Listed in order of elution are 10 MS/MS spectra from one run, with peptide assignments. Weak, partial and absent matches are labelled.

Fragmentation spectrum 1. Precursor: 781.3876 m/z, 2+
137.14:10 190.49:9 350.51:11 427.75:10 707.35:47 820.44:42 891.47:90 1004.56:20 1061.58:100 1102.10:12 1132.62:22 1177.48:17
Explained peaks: y5 at 707.35 | y6 +I at 820.44 | y7 +A at 891.47 | y8 +L at 1004.56 | y9 +G at 1061.58 | y10 +A at 1132.62
Best match: AGDDAAGLAISEK[+57.0215]MR, probability 0.35

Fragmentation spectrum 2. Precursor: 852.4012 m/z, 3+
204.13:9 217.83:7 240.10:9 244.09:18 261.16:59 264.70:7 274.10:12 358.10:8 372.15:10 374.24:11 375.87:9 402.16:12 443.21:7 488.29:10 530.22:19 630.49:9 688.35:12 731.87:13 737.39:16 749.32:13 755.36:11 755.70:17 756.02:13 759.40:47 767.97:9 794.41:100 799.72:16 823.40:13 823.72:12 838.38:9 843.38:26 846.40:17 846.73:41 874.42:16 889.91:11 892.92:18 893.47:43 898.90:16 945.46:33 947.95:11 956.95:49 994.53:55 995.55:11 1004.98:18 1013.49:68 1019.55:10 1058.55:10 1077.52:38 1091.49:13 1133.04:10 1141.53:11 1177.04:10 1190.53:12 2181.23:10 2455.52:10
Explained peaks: none
Best match: no confident match

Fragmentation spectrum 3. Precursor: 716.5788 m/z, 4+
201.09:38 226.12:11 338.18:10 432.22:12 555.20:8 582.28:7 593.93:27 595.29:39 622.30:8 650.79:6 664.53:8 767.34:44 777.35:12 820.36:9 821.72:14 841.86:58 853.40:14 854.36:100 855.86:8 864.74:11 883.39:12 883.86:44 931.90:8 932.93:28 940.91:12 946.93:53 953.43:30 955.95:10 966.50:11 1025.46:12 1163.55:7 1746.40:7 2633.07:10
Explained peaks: y4 at 432.22 | y5 +Y at 595.29 | y7 +GD at 767.34 | y8 +S at 854.36 | y9 +V at 953.43 | y11 +PL at 1163.55 | y11^2 at 582.28 | y16^2 at 883.86 | y19^2 +GIL at 1025.46 | y23^3 at 821.72 | y24^3 +E at 864.74 | b2 +EA at 201.09 | b18^2 at 955.95 | y17-NH3^2 at 931.90 | b6-H2O at 555.20 | b9-H2O at 853.40 | b10-H2O at 966.50 | b15-H2O^2 at 777.35 | b16-H2O^2 at 841.86 | b18-H2O^2 at 946.93
Best match: EAAEGDLKGILGYSEEPLVSGDYNGNK and a calcium ion in place of two protons (+37.947 Da), position not fixed by the fragments, probability 0.40

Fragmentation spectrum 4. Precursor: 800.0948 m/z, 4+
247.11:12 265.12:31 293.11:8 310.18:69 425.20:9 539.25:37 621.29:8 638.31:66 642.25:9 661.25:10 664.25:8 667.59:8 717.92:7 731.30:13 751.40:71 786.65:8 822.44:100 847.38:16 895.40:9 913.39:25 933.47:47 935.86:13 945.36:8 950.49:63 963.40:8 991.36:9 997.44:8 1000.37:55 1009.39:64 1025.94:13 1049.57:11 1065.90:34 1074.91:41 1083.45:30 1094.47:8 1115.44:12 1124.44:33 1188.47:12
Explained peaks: y2 +YK at 310.18 | y3 +D at 425.20 | y4 +N at 539.25 | y5 +V at 638.31 | y6 +L at 751.40 | y7 +A at 822.44 | y8 +Q at 950.49 | y9 +V at 1049.57 | y15^2 at 847.38 | y18^2 +GNE at 997.44 | y19^2 +G at 1025.94 | y20^2 +D at 1083.45 | b2 +EY at 293.11 | b6 at 731.30 | b19^2 at 1009.39 | b20^2 +M at 1074.91 | b21^2 +V at 1124.44 | b22^2 +Q at 1188.47 | y5-NH3 at 621.29 | y8-NH3 at 933.47 | b5-H2O at 642.25 | b8-H2O at 913.39 | b19-H2O^2 at 1000.37 | b20-H2O^2 at 1065.90 | b21-H2O^2 at 1115.44 | a2 at 265.12
Best match: EYTEHASITDGGNETSASEMVQALVNDYK plus a potassium ion in place of a proton (+37.956 Da), site not determined, probability 0.90

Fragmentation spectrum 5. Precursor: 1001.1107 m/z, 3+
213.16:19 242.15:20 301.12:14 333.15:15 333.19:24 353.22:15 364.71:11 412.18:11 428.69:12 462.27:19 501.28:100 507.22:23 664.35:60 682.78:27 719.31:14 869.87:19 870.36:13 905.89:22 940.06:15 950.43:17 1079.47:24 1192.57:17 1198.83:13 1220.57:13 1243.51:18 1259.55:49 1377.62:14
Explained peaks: y2 +WK at 333.19 | y4 +PA at 501.28 | y5 +Y at 664.35 | y8 +NGD at 950.43 | y9 +E at 1079.47 | y10 +I at 1192.57 | y12 +NA at 1377.62 | b3 +IAG at 242.15 | b5 +E[+21.9819]N at 507.22 | b7 +PD at 719.31 | b12^2 at 682.78 | b15^2 +LFN at 869.87 | int(ENG) at 301.12
Best match: IAGENPDYHTEDLFNAIENGDYPAWK and a sodium ion in place of a proton (+21.982 Da), position not fixed by the fragments, probability 0.40

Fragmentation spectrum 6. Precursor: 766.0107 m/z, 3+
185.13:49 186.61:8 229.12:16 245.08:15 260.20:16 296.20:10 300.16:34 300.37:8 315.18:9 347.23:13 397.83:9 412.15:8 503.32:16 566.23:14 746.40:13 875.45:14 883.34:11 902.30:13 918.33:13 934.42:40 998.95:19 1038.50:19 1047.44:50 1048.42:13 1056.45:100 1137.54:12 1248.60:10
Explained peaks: y2 +LK at 260.20 | y3 +S at 347.23 | y5 +GV at 503.32 | y7 +NE at 746.40 | y8 +E at 875.45 | y9 +Y at 1038.50 | y16^2 at 934.42 | y17^2 +E at 998.95 | y18^2 +D at 1056.45 | b2 +AI at 185.13 | b3 +D at 300.16 | b8 at 883.34 | y18-H2O^2 at 1047.44 | int(ID) at 229.12 | int(DE) at 245.08
Best match: AIDESTIDEFVYENEGVSLK, carrying a calcium ion in place of two protons (+37.947 Da) at an undetermined site, probability 0.90

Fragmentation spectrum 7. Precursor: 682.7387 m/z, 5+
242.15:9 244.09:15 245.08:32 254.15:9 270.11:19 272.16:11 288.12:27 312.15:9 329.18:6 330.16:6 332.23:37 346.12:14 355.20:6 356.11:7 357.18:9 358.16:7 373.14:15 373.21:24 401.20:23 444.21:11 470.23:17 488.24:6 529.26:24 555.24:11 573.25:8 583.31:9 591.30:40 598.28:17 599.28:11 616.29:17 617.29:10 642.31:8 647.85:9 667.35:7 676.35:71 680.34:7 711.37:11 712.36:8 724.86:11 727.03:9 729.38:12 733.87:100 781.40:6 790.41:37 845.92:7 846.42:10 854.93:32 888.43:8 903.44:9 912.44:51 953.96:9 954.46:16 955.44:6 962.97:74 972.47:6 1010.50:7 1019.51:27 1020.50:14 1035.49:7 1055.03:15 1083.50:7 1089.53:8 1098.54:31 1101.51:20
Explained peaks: y3 +GKK at 332.23 | y10^2 at 591.30 | y11^2 +I at 647.85 | y12^2 +G at 676.35 | y13^2 +D at 733.87 | y14^2 +I at 790.41 | y15^2 +E at 854.93 | y16^2 +D at 912.44 | y17^2 +T at 962.97 | y17^3 at 642.31 | y18^2 +L at 1019.51 | y19^2 +A at 1055.03 | y20^2 +S at 1098.54 | b3 +ATD at 288.12 | b4 +L at 401.20 | b5 +Q at 529.26 | b6 +S at 616.29 | b7 +I at 729.38 | b9 +QD at 972.47 | b10 +E at 1101.51 | y12-H2O^2 at 667.35 | y13-H2O^2 at 724.86 | y14-H2O^2 at 781.40 | y15-H2O^2 at 845.92 | y15-NH3^2 at 846.42 | y16-H2O^2 at 903.44 | y17-H2O^2 at 953.96 | y18-H2O^2 at 1010.50 | y20-H2O^2 at 1089.53 | b3-H2O at 270.11 | b6-H2O at 598.28 | b7-H2O at 711.37 | b9-H2O at 954.46 | b9-NH3 at 955.44 | b10-H2O at 1083.50 | a4 at 373.21 | int(LQ) at 242.15 | int(QD) at 244.09 | int(DE) at 245.08 | int(ISA-H2O) at 254.15 | int(ISA) at 272.16 | int(LQS) at 329.18 | int(TDE) at 346.12 | int(DLQ) at 357.18 | int(DEI) at 358.16 | int(QDE) at 373.14 | int(DLQS) at 444.21
Best match: ATDLQSIQDEISALTDEIDGISNRTEFN[+0.9840]GKK, probability 0.90
Matched intensity: 86%
Backbone bonds with an ion: 19 of 30

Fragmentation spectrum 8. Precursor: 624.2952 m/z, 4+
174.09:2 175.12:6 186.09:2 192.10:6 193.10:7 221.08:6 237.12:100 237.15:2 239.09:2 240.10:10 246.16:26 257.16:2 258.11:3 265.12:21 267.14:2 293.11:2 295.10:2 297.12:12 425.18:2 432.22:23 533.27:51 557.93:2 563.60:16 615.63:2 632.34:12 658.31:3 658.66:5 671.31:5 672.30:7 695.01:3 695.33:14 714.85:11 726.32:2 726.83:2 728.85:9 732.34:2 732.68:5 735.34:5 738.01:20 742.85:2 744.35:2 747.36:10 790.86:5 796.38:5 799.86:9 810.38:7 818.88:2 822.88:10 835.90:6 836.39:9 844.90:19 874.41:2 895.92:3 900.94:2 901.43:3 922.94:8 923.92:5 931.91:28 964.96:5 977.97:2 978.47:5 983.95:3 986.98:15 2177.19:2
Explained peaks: y1 +R at 175.12 | y2 +A at 246.16 | y4 +GE at 432.22 | y5 +T at 533.27 | y5^2 at 267.14 | y6 +V at 632.34 | y14^2 at 796.38 | y15^2 +P at 844.90 | y17^2 +GV at 922.94 | y19^2 +GA at 986.98 | b2 +TY at 265.12 | y15-H2O^2 at 835.90 | y15-NH3^2 at 836.39 | y19-H2O^2 at 977.97 | a2 at 237.12 | int(QG) at 186.09 | int(EQ-H2O) at 240.10 | int(EQ) at 258.11 | int(YE) at 293.11 | y19-H2O^2 iso1 at 978.47
Best match: TYEQGAGVPALFAIYQDVTGEAR and a calcium ion in place of two protons (+37.947 Da), position not fixed by the fragments, probability 0.40

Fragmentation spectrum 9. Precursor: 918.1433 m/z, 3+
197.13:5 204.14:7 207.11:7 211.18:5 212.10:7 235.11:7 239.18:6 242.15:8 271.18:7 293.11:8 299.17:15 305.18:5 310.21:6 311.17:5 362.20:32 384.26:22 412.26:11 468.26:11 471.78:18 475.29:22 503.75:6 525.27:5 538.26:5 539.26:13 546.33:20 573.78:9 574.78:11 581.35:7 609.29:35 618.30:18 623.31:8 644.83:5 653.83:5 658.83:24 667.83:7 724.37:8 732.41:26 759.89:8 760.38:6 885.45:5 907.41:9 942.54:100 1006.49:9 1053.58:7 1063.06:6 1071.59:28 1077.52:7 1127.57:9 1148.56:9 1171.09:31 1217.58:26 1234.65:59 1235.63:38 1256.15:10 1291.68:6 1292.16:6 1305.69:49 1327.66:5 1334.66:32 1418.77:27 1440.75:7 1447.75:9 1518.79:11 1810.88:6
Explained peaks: y2 +GK at 204.14 | y3 +T at 305.18 | y4 +G at 362.20 | y5 +I at 475.29 | y6 +A at 546.33 | y7 +W at 732.41 | y9 +PI at 942.54 | y9^2 at 471.78 | y10 +E at 1071.59 | y11 +Y at 1234.65 | y12 +A at 1305.69 | y13 +I at 1418.77 | y21^2 at 1127.57 | y22^2 +S at 1171.09 | y24^2 +GL at 1256.15 | b3 +GLA at 242.15 | b4 +G at 299.17 | b5 +L at 412.26 | b9 at 907.41 | b10 +V at 1006.49 | b11 +A at 1077.52 | b12 +A at 1148.56 | b14 +SV at 1334.66 | b15 +I at 1447.75 | b16 +A at 1518.79 | b18 +YE at 1810.88 | y10-H2O at 1053.58 | b13-H2O at 1217.58 | a4 at 271.18 | a5 at 384.26 | int(AY-CO) at 207.11 | int(AY) at 235.11 | int(YE) at 293.11 | int(PIWA) at 468.26 | int(PIWAI) at 581.35
Best match: GLAGLSEEQVAASVIAYEPIWAIGTGK, carrying a sodium ion in place of a proton (+21.982 Da) at an undetermined site, probability 0.90

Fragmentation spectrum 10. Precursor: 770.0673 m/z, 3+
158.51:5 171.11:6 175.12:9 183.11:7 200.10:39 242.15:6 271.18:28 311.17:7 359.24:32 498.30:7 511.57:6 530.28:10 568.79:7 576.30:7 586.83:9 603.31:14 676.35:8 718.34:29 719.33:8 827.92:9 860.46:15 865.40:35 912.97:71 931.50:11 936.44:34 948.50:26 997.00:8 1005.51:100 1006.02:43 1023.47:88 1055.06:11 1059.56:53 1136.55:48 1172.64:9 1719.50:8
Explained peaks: none
Best match: unknown

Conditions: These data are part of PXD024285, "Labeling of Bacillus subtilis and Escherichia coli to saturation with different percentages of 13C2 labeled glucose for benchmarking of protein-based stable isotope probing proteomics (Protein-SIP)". Species listed for the study: Escherichia coli and Bacillus subtilis subsp. subtilis 6051-HGW. Benchmark for protein-based stable isotope probing: Escherichia coli and Bacillus subtilis pure cultures were grown to saturation labeling with glucose in which 0 to 10% was replaced by single-carbon labeled 13C2 glucose (eight levels, triplicate cultures). Proteomes were measured to test algorithms estimating 13C content of peptides. Cell pellets lysed in SDS/DTT buffer at 95 °C, FASP tryptic digestion; 400-800 ng peptides on C18 precolumn and 50 cm PepMap C18 column, 140 min gradient, Q Exactive Plus, MS1 resolution 70,000, data-dependent MS/MS. The sample: strain: ATCC 6051; material: cells; medium: Bacillus minimal medium with glucose; treatment: glucose-2-13C labeling; dose: 0% 13C2 glucose (natural abundance). The peptides come from proteins digested with trypsin. Mass spectrometer: Q Exactive Plus. Fragmentation method: HCD.